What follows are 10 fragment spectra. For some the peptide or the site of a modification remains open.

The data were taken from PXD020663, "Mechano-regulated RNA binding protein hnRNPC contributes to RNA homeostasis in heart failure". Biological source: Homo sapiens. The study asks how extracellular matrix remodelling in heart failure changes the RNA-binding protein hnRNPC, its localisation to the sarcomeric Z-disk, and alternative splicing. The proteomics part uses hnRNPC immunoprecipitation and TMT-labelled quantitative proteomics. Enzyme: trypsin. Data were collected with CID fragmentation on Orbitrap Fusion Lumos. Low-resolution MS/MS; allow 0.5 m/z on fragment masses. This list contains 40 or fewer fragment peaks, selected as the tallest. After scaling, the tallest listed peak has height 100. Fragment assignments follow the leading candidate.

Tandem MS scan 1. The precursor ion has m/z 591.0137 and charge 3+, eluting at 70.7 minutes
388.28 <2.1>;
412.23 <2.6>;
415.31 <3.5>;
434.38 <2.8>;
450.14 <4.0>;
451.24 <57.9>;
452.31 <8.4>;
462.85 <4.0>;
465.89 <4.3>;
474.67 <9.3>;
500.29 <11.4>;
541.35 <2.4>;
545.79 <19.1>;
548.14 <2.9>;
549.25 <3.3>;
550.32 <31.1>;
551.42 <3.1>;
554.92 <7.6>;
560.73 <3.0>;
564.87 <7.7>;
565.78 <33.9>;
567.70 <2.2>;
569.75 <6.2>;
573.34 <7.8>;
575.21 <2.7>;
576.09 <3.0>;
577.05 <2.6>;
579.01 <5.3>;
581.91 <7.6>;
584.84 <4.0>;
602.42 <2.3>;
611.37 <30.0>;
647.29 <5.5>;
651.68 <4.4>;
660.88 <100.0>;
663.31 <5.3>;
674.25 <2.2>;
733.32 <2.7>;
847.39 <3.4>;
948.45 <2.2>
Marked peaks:
m/z 451.24: y1
m/z 550.32: y2
m/z 663.31: y3
m/z 412.23: y4^2+
m/z 462.85: y5^2+
m/z 548.14: b2
m/z 647.29: b3
m/z 847.39: b5
m/z 948.45: b6
m/z 474.67: b6^2+
m/z 611.37: b8^2+
m/z 660.88: b9^2+
m/z 545.79: b7-18^2+
m/z 452.31: y1 13C
m/z 551.42: y2 13C
Best hit: [TMTpro]-N[Deamidated]QVSLTC[Carbamidomethyl]LVK[TMTpro] (more likely than not) or [TMTpro]-NQ[Deamidated]VSLTC[Carbamidomethyl]LVK[TMTpro] (less likely)
The fragments leave the site open.

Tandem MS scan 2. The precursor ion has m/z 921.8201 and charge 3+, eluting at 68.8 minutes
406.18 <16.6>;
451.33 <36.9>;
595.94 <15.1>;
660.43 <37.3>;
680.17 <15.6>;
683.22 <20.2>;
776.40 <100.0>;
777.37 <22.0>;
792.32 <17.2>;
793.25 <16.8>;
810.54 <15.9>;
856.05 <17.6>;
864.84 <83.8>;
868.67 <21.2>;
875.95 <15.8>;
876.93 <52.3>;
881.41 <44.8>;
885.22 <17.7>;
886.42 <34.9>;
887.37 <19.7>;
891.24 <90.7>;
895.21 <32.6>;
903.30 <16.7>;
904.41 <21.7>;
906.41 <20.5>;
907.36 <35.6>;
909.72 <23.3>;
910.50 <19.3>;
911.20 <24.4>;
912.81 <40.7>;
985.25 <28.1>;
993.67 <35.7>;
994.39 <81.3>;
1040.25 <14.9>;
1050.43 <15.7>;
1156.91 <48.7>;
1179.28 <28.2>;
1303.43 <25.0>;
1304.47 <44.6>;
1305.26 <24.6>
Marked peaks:
m/z 451.33: y1
m/z 776.40: y4
m/z 891.24: y5
m/z 680.17: y9^2+
m/z 886.42: y13^2+
m/z 406.18: b1
m/z 595.94: b8^2+
m/z 994.39: b15^2+
m/z 1156.91: b18^2+
m/z 777.37: y4 13C
Best hit: [TMTpro]-TPEVTC[Carbamidomethyl]VVVDVSH[Oxidation]EDPEVK[TMTpro] (less likely)

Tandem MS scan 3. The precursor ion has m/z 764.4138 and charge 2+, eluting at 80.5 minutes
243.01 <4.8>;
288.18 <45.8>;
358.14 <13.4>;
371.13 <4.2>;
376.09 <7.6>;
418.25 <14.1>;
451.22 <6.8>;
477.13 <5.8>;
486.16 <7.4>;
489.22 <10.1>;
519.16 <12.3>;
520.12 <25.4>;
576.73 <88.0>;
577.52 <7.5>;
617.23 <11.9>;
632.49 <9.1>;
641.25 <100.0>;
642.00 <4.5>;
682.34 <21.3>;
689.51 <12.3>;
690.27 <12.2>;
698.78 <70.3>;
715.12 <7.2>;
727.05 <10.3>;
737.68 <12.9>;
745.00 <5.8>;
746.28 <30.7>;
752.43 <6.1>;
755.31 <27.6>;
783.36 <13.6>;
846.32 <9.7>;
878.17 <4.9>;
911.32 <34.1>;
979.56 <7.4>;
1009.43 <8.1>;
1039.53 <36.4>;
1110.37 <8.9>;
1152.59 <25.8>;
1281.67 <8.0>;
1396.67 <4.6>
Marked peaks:
m/z 376.09: y3
m/z 489.22: y4
m/z 617.23: y5
m/z 846.32: y7
m/z 1009.43: y8
m/z 1110.37: y9
m/z 418.25: b1
m/z 519.16: b2
m/z 682.34: b3
m/z 783.36: b4
m/z 911.32: b5
m/z 1039.53: b6
m/z 1152.59: b7
m/z 1281.67: b8
m/z 1396.67: b9
m/z 358.14: y3-18
Best hit: [TMTpro]-LTYTQQLEDL (almost certain)
Bonds covered: 9 of 9
Peptide ends: one end was not made by the enzyme

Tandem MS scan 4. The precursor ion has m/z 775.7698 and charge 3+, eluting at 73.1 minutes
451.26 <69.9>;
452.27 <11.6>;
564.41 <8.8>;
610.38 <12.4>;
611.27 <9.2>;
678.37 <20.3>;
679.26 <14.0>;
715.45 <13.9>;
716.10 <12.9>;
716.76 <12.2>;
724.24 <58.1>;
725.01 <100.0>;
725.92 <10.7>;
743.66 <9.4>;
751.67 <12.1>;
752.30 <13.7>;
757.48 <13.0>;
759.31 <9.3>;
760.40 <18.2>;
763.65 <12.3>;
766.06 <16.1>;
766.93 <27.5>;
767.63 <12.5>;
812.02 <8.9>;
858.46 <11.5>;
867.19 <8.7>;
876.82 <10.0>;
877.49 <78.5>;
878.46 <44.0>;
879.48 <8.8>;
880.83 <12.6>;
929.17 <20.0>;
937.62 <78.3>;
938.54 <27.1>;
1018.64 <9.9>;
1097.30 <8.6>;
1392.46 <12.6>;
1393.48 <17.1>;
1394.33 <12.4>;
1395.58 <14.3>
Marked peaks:
m/z 451.26: y1
m/z 564.41: y2
m/z 678.37: y3
m/z 858.46: y13^2+
m/z 610.38: b3
m/z 877.49: b6
m/z 767.63: b12^2+
m/z 880.83: b14^2+
m/z 937.62: b15^2+
m/z 724.24: y10^2+ or b11^2+
m/z 452.27: y1 13C
Best hit: [TMTpro]-AFSPGLPPQSC[Carbamidomethyl]SLNLK[TMTpro] selected as M+1 (highly likely)
Bonds covered: 6 of 15

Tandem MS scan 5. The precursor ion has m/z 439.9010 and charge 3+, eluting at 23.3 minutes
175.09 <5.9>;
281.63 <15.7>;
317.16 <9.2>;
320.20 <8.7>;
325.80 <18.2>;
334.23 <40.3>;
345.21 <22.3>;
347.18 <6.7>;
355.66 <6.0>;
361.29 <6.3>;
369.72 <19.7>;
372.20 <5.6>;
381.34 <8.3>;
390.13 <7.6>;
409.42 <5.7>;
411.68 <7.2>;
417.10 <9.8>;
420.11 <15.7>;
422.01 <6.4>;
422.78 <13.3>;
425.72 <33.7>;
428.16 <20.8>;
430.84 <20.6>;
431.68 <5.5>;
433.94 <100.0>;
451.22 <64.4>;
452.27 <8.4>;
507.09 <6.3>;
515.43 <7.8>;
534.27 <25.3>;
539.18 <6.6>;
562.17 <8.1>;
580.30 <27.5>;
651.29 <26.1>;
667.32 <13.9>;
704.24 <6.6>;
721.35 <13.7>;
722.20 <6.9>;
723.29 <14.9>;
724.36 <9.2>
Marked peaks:
m/z 451.22: y1
m/z 580.30: y2
m/z 651.29: y3
m/z 390.13: y4^2+
m/z 515.43: y6^2+
m/z 539.18: b4
m/z 667.32: b5
m/z 334.23: b5^2+
m/z 369.72: b6^2+
m/z 381.34: y4-18^2+
m/z 452.27: y1 13C
Best hit: C[Carbamidomethyl]QHLQAEK[TMTpro] (almost certain)
Bonds covered: 5 of 7

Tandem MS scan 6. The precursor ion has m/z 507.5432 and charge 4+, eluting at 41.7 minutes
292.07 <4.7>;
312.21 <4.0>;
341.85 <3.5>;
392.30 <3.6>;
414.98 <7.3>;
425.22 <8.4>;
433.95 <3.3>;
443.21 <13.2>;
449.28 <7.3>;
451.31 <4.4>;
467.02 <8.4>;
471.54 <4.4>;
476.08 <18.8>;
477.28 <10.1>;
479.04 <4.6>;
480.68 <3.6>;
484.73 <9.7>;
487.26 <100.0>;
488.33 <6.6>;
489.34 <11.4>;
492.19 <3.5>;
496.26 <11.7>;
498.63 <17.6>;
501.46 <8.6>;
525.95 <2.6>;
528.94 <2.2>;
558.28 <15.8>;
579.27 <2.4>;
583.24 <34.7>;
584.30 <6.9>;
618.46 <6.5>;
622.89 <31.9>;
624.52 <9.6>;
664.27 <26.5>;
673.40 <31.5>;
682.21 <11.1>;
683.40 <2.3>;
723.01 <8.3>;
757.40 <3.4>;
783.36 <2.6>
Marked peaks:
m/z 312.21: y2
m/z 425.22: y3
m/z 496.26: y4
m/z 583.24: y5
m/z 682.21: y6
m/z 341.85: y6^2+
m/z 783.36: y7
m/z 392.30: y7^2+
m/z 484.73: b4^2+
m/z 558.28: b5^2+
m/z 622.89: b6^2+
m/z 673.40: b7^2+
m/z 723.01: b8^2+
m/z 664.27: b7-18^2+ or y6-18
m/z 584.30: y5 13C
m/z 683.40: y6 13C
Best hit: [TMTpro]-K[TMTpro]GSSFQ[Deamidated]TVSALHR (almost certain)
Bonds covered: 8 of 12

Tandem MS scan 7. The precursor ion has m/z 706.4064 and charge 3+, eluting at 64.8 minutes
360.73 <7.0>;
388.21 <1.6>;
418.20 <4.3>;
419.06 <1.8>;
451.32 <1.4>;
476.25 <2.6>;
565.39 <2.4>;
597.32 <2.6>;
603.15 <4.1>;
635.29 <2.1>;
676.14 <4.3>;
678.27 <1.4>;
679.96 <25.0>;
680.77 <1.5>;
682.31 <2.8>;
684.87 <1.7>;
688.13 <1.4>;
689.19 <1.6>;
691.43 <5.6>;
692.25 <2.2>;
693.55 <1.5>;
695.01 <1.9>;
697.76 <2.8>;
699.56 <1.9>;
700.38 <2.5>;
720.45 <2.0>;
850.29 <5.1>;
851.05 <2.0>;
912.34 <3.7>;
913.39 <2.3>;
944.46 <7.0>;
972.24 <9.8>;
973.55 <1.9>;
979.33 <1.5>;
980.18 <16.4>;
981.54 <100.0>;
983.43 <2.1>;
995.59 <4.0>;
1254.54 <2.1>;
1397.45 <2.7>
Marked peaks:
m/z 360.73: y3^2+
m/z 603.15: y7^2+
m/z 850.29: y11^2+
m/z 418.20: b1
m/z 682.31: b3
m/z 912.34: b5
m/z 1397.45: b9
m/z 972.24: b11^2+
m/z 700.38: parent-18^3+
m/z 913.39: b5 13C
Best hit: [TMTpro]-LTYTQ[Deamidated]QLEDLK[TMTpro]R (less likely)

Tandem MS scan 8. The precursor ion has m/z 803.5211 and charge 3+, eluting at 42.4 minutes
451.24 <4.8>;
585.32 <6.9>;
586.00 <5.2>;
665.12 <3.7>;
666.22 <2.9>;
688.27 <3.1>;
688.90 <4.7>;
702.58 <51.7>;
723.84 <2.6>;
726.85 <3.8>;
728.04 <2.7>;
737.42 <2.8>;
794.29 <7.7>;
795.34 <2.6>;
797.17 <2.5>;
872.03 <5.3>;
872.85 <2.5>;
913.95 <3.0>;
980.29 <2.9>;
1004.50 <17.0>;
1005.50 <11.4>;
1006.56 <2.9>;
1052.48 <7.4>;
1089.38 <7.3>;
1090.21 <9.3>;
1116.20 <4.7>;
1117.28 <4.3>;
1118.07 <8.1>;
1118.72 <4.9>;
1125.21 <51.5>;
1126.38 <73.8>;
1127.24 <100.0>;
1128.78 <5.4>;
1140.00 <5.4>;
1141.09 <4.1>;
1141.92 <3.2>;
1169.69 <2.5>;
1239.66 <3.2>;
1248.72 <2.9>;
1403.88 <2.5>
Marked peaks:
m/z 451.24: y1
m/z 794.29: y4
m/z 1004.50: y6
m/z 737.42: b1
m/z 1169.69: b2
m/z 585.32: b2^2+
m/z 1403.88: b4
m/z 702.58: b4^2+
m/z 872.03: b7^2+
m/z 1248.72: b3-18
m/z 797.17: parent-18^3+
m/z 795.34: y4 13C
m/z 1005.50: y6 13C
Best hit: [TMTpro]-K[TMTpro]K[TMTpro]PHPIETLK[TMTpro] selected as M+1 (almost certain)
Bonds covered: 6 of 9

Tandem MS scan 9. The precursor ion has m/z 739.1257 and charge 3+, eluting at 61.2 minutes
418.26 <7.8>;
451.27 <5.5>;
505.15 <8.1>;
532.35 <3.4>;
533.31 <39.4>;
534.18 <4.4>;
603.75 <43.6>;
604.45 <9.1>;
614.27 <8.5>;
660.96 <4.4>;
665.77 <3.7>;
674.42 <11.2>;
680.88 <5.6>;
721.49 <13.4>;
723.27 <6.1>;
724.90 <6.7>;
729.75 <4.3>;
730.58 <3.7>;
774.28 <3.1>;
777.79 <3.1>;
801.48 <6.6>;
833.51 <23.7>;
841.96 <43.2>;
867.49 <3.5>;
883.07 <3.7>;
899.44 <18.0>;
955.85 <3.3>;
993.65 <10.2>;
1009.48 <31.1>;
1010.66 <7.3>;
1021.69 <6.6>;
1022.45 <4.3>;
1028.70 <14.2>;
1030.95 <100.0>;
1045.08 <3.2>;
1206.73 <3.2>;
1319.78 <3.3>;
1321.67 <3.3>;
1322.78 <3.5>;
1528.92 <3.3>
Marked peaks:
m/z 451.27: y1
m/z 614.27: y2
m/z 1009.48: y6
m/z 505.15: y6^2+
m/z 721.49: y7^2+
m/z 777.79: y8^2+
m/z 841.96: y9^2+
m/z 899.44: y10^2+
m/z 418.26: b1
m/z 533.31: b2
m/z 774.28: b4
m/z 1206.73: b5
m/z 603.75: b5^2+
m/z 680.88: b7^2+
m/z 801.48: b9^2+
m/z 883.07: b10^2+
m/z 534.18: b2 13C
m/z 1010.66: y6 13C
Best hit: [TMTpro]-LN[Deamidated]QLK[TMTpro]PGLQYK[TMTpro] (highly likely)
Bonds covered: 8 of 10

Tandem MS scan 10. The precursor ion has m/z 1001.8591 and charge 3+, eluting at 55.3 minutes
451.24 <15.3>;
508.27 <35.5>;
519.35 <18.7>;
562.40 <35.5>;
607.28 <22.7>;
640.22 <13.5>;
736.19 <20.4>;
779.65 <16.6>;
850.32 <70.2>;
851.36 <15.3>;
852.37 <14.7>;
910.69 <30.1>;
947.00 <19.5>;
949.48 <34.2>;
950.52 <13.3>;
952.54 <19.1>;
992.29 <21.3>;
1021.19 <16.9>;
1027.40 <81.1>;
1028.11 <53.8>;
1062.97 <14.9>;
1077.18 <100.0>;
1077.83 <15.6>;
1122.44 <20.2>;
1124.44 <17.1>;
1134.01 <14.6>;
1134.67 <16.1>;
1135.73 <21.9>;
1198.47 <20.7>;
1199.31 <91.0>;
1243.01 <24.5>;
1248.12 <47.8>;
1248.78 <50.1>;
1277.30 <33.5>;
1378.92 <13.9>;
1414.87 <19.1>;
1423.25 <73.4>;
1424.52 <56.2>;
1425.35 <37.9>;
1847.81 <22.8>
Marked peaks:
m/z 451.24: y1
m/z 508.27: y2
m/z 607.28: y3
m/z 736.19: y4
m/z 850.32: y5
m/z 949.48: y6
m/z 1243.01: y17^2+
m/z 519.35: b2
m/z 562.40: b5^2+
m/z 779.65: b9^2+
m/z 910.69: b11^2+
m/z 992.29: b12^2+
m/z 1027.40: b13^2+
m/z 1077.18: b14^2+
m/z 1134.01: b15^2+
m/z 1198.47: b16^2+
m/z 1248.12: b17^2+
m/z 851.36: y5 13C
m/z 950.52: y6 13C
Best hit: [TMTpro]-VDK[TMTpro]GDSGQYTC[Carbamidomethyl]YAVNEVGK[TMTpro] selected as M+1 (more likely than not) or [TMTpro]-VDK[TMTpro]GDSGQYTC[Carbamidomethyl]YAVN[Deamidated]EVGK[TMTpro] (less likely)